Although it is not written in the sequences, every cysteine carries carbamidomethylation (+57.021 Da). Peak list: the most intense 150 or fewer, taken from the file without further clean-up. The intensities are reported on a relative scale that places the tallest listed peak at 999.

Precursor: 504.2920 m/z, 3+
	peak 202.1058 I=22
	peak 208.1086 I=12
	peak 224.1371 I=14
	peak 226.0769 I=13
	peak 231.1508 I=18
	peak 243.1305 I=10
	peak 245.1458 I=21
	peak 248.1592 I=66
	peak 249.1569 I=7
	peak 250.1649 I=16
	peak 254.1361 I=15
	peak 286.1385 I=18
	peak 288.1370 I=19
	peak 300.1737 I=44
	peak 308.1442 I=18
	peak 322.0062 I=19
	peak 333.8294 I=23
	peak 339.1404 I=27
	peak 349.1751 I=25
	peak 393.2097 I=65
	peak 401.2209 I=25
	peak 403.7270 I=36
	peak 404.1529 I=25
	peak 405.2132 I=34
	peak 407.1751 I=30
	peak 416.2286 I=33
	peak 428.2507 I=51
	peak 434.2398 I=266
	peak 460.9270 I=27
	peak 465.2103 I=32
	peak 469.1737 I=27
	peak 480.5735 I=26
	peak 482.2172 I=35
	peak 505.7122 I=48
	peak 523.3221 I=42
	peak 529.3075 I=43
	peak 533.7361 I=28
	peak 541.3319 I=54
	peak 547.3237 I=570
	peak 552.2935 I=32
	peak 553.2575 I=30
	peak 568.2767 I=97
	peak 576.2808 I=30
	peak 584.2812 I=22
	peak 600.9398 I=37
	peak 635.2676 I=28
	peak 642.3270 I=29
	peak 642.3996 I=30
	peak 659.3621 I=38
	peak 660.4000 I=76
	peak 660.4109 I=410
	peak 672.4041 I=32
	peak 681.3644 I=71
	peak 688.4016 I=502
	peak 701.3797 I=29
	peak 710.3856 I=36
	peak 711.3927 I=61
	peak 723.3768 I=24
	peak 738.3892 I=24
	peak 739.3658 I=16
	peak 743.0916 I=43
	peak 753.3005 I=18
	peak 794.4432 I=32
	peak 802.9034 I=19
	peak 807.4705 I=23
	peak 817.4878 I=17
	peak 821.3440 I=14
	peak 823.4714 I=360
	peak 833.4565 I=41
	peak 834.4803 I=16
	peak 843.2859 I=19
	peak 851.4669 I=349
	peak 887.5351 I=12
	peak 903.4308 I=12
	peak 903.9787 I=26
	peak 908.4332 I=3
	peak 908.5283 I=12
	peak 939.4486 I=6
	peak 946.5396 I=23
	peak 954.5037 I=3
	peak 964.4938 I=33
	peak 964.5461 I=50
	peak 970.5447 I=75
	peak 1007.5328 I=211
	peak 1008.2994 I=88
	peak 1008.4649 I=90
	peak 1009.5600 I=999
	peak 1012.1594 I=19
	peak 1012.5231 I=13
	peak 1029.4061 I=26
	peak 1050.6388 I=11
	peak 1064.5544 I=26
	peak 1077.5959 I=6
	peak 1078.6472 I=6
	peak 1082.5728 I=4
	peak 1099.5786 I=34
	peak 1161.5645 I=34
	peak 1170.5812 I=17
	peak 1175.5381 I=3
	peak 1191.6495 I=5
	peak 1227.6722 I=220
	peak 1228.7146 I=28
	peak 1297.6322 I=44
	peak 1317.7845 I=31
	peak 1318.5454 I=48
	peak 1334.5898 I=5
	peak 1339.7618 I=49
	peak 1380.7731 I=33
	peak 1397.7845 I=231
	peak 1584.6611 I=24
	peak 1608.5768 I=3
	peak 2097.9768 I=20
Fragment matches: 248.16 (y2), 401.22 (internal LWT), 403.73 (y6-NH3^2), 405.21 (internal KEF), 416.23 (y3-H2O), 428.25 (internal GLKE), 434.24 (y3), 523.32 (b5-H2O), 529.31 (y4-H2O), 541.33 (b5), 547.32 (y4), 568.28 (internal KEFY), 642.40 (y5-H2O), 660.41 (y5), 688.40 (b6), 823.47 (y6), 833.46 (b7-H2O), 851.47 (b7), 946.54 (b8-H2O), 964.55 (b8), 970.54 (y7), 1082.57 (y8-NH3), 1099.58 (y8), 1227.67 (y9), 1380.77 (y11-NH3), 1397.78 (y11)
Top hit: LGLKEFYILWTK
Certainty: high, 99%
Lower-ranked matches: none in contention
Mods: none; Molecular formula: C76H115N15O17; Mass error: -3.5 ppm; Share of listed intensity explained: 52%; Cleavages seen: 9 of 11; Protein match: Calpain-2 catalytic subunit (CAPN2, P17655); Residues: 592-603; Species: Homo sapiens; Neutral mass: 1509.854 Da; Residues whose order the peaks leave open: G2-L3, T11-K12

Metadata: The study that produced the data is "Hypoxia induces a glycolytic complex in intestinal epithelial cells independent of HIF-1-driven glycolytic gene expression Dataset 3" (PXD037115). The sample under study is from Homo sapiens. Proteins were proteolysed with trypsin. The mass spectrometer was Q Exactive. Note that fragments of known charge are reported as if singly charged.